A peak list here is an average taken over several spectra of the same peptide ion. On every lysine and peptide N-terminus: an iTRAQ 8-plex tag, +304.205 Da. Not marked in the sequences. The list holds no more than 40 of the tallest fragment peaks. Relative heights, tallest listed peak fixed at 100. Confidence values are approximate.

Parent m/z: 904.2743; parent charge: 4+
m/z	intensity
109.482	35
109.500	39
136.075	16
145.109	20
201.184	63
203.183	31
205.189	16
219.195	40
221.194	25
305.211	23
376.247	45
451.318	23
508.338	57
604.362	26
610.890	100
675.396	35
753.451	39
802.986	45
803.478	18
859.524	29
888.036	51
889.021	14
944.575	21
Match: AVEAIKPGMVLGLGTGSTAAFAVDQIGK (prob. 90%)
Molecular formula: C141[13C]21H273N40[15N]3O46S | Calculated mass: 3613.0681 Da | Explained intensity: 63% | Bond coverage: 11 of 27 | Source protein: Probable ribose-5-phosphate isomerase 3, chloroplastic (RPI3, Q9S726) | Residues: 56-83 | Organism: Arabidopsis thaliana | Order not shown by the fragments: V2-E3, I5-K6, P7-M9, G14-I26
Fragment annotation:
* 610.890 = b_6^2
* 508.338 = y_2
* 888.036 = b_12^2
* 376.247 = b_1
* 802.986 = b_10^2
* 753.451 = b_9^2
* 675.396 = b_4
* 859.524 = b_11^2
* 604.362 = b_3
* 305.211 = tag ion
* 451.318 = y_1
* 944.575 = b_13^2
* 803.478 = b_10^2+i

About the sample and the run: The sample originates from Arabidopsis thaliana. Fragmentation mode: HCD.